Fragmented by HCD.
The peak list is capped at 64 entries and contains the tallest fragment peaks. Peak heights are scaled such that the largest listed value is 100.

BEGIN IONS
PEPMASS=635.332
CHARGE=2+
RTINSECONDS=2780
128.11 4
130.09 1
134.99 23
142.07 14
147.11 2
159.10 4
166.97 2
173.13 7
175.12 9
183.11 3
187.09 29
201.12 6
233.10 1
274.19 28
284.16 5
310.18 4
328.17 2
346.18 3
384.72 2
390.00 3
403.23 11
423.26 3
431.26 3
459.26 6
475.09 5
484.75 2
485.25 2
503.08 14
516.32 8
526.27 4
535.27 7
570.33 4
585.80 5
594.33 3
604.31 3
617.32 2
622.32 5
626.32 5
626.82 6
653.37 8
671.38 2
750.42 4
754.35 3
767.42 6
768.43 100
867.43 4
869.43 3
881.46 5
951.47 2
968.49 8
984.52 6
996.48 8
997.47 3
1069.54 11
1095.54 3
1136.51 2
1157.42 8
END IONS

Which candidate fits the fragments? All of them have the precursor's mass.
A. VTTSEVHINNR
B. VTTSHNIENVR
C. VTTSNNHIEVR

Answer: C

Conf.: confident, 99%
Assignments:
m/z 175.12: y1
m/z 274.19: y2
m/z 403.23: y3
m/z 516.32: y4
m/z 653.37: y5
m/z 767.42: y6
m/z 881.46: y7
m/z 968.49: y8
m/z 484.75: y8 2+
m/z 1069.54: y9
m/z 535.27: y9 2+
m/z 585.80: y10 2+
m/z 201.12: b2
m/z 754.35: b7
m/z 867.43: b8
m/z 996.48: b9
m/z 1095.54: b10
m/z 951.47: y8-NH3
m/z 526.27: y9-H2O 2+
m/z 183.11: b2-H2O
m/z 284.16: b3-H2O
m/z 173.13: a2
m/z 626.32: p-H2O 2+
m/z 626.82: p-NH3 2+